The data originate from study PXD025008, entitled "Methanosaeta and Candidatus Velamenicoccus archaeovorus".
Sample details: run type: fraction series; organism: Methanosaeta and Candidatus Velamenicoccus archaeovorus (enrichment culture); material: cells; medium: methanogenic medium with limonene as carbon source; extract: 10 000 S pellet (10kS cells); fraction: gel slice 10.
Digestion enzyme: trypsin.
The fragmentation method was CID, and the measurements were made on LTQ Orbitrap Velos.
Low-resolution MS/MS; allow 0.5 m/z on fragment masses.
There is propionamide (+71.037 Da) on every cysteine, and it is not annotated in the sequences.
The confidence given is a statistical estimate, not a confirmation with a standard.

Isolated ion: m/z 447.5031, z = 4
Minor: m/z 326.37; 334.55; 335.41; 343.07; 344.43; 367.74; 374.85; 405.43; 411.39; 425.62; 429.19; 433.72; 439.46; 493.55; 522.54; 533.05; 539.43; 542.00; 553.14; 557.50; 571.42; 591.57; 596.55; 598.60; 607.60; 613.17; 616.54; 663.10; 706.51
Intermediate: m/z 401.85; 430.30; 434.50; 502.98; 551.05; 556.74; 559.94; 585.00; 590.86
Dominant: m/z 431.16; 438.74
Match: QKLADLNTTDLEVAKK
Match confidence: 0.90
Runners-up: none close
PTMs: none
Elemental formula: C77H135N21O27
Mass error: -0.2 ppm
Share of listed intensity explained: 16%
Measured neutral mass: 1785.983 Da
Assignments: 401.85 is y7²⁺; 502.98 is y9²⁺ +TT; 559.94 is y10²⁺ +N; 616.54 is y11²⁺ +L; 551.05 is b10²⁺ or y10-H2O²⁺